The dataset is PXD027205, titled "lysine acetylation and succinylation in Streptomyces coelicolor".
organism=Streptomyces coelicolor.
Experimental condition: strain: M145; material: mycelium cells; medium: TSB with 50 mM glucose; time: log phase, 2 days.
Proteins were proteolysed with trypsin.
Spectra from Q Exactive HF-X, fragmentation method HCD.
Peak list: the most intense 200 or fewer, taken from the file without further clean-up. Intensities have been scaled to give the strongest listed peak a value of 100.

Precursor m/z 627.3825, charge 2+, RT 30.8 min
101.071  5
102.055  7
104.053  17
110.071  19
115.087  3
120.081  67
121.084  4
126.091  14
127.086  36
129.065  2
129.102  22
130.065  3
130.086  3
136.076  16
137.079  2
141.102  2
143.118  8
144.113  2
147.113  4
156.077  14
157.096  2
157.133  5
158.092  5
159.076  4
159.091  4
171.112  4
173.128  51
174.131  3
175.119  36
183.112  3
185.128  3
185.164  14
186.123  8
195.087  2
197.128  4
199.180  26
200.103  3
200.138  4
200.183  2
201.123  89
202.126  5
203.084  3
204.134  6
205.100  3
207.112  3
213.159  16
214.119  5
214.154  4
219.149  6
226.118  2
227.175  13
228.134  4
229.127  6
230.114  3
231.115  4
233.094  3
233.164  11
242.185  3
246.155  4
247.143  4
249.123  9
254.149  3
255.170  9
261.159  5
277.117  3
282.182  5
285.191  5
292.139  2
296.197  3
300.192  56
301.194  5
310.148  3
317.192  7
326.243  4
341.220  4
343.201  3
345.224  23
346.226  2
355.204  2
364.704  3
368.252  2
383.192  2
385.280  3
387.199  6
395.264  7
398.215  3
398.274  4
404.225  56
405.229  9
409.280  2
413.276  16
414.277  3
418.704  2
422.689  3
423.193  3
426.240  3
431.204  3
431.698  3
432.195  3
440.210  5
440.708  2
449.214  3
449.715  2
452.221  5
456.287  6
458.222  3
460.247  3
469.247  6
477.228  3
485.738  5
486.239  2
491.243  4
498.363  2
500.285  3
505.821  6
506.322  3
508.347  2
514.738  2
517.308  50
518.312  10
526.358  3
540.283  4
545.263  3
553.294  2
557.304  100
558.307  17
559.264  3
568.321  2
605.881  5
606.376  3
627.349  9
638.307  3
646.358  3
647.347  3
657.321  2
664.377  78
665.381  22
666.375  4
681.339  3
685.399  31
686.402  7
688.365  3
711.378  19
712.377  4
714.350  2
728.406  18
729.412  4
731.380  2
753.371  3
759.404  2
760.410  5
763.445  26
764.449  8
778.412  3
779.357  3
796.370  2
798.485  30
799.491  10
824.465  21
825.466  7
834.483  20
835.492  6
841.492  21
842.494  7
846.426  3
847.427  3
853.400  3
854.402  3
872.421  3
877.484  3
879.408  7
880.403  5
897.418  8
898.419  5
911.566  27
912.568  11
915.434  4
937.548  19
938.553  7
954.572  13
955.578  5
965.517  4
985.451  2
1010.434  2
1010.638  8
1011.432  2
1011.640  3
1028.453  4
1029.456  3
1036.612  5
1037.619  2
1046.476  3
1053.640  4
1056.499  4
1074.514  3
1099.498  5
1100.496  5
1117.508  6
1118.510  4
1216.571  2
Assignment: SLVLLK[+43.0058]PDAVR (prob. 90%)
Formula: C56H100N16O16
Monoisotopic mass: 1252.7503 Da
Precursor error: +0.1 ppm
Share of listed intensity explained: 34%
Bond coverage: 8 of 10
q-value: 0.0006
Source protein: Nucleoside diphosphate kinase (ndk, P50589)
Position in protein: 5-15
Precursor neutral mass: 1252.750 Da
Order not shown by the fragments: S1-L2, A9-V10
Assignments: 175.119 -> y1; 345.224 -> y3; 460.247 -> y4; 557.304 -> y5; 728.406 -> y6; 364.704 -> y6 2+; 841.492 -> y7; 954.572 -> y8; 1053.640 -> y9; 201.123 -> b2; 300.192 -> b3; 413.276 -> b4; 526.358 -> b5; 158.092 -> y1-NH3; 711.378 -> y6-NH3; 824.465 -> y7-NH3; 937.548 -> y8-NH3; 1036.612 -> y9-NH3; 183.112 -> b2-H2O; 282.182 -> b3-H2O; 395.264 -> b4-H2O; 508.347 -> b5-H2O; 173.128 -> a2; 385.280 -> a4; 498.363 -> a5; 326.243 -> int(LVL); 383.192 -> int(PDAV); 398.274 -> int(LLK[+43.0058]); 174.131 -> a2 isotope; 202.126 -> b2 isotope; 301.194 -> b3 isotope; 346.226 -> y3 isotope; 414.277 -> b4 isotope; 558.307 -> y5 isotope; 712.377 -> y6-NH3 isotope; 729.412 -> y6 isotope; 825.466 -> y7-NH3 isotope; 842.494 -> y7 isotope; 938.553 -> y8-NH3 isotope; 955.578 -> y8 isotope; 1037.619 -> y9-NH3 isotope